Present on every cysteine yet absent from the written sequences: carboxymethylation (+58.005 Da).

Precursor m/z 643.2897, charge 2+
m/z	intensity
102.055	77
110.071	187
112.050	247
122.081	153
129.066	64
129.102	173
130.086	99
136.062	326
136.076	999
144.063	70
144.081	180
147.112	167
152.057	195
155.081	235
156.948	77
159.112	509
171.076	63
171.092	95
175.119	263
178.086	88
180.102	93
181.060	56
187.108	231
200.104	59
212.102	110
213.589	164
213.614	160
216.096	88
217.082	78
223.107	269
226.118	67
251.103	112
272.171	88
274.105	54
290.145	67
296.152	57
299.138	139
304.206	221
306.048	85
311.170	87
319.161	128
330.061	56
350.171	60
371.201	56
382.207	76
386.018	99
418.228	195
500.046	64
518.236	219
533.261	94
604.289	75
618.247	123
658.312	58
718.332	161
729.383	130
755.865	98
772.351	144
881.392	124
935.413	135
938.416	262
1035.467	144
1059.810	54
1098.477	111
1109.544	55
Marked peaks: 129.102 y1-H2O, 130.086 y1-NH3, 136.076 immonium Y, 147.112 y1, 223.107 a2, 251.103 b2, 319.161 y3, 418.228 y4, 518.236 y10++, 533.261 y5, 604.289 y6, 618.247 int PGYNAD, 718.332 y7, 881.392 y8, 938.416 y9, 1035.467 y10
Possible peptides:
1) YSPGYNADVGDK, probability 99%
Mods: none
Chemical formula: C56H80N14O21
Theoretical neutral mass: 1284.5622 Da
Share of listed intensity explained: 36%
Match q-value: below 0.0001

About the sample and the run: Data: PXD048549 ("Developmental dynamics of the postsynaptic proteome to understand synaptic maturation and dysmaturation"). The study covers Callithrix jacchus and Mus musculus. Conditions of this sample: health: normal; time: adult; extract: postsynaptic density fraction. Digestion protease: trypsin. The fragmentation method was HCD, and the measurements were made on Q Exactive HF-X.